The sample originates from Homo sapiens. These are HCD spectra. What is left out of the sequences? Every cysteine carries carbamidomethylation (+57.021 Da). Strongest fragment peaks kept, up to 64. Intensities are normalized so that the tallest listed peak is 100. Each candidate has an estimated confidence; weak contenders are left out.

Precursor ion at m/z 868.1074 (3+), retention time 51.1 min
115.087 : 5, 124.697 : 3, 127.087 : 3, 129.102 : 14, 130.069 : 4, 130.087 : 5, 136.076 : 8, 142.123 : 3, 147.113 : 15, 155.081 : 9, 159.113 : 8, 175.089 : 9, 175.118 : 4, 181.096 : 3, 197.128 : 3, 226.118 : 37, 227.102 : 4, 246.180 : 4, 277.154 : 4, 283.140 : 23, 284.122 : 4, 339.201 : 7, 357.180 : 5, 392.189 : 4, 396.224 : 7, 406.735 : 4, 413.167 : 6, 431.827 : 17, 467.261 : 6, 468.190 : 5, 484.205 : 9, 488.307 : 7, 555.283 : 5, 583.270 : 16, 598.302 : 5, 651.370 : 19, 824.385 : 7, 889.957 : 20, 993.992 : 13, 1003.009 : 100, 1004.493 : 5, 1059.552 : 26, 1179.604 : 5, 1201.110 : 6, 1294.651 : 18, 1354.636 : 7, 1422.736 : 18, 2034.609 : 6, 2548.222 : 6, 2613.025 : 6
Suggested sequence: MAGPQLPEGEAVKDSEQALYELVK
Match confidence: 90%
Not ruled out: none close
Error: +0.3 ppm | From protein: Mesoderm induction early response protein 2 (MIER2, Q8N344) | Residues: 253-276 | Neutral mass: 2601.300 Da
Fragment assignments:
115.087 : 5 (?), 124.697 : 3 (?), 127.087 : 3 (internal GP-CO), 129.102 : 14 (y1-H2O), 130.069 : 4 (?), 130.087 : 5 (y1-NH3), 136.076 : 8 (immonium Y), 142.123 : 3 (?), 147.113 : 15 (y1), 155.081 : 9 (internal GP), 159.113 : 8 (?), 175.089 : 9 (a2), 175.118 : 4 (?), 181.096 : 3 (?), 197.128 : 3 (?), 226.118 : 37 (internal PQ), 227.102 : 4 (internal PE), 246.180 : 4 (y2), 277.154 : 4 (internal LY), 283.140 : 23 (internal GPQ), 284.122 : 4 (internal PEG), 339.201 : 7 (internal PQL), 357.180 : 5 (?), 392.189 : 4 (?), 396.224 : 7 (internal GPQL), 406.735 : 4 (?), 413.167 : 6 (internal PEGE), 431.827 : 17 (?), 467.261 : 6 (?), 468.190 : 5 (b5-NH3), 484.205 : 9 (internal PEGEA), 488.307 : 7 (y4), 555.283 : 5 (?), 583.270 : 16 (internal PEGEAV), 598.302 : 5 (b6), 651.370 : 19 (y5), 824.385 : 7 (b8), 889.957 : 20 (y16^2), 993.992 : 13 (y18-H2O^2), 1003.009 : 100 (y18^2), 1004.493 : 5 (?), 1059.552 : 26 (y19^2), 1179.604 : 5 (?), 1201.110 : 6 (?), 1294.651 : 18 (y11), 1354.636 : 7 (?), 1422.736 : 18 (y12), 2034.609 : 6 (?), 2548.222 : 6 (?), 2613.025 : 6 (?)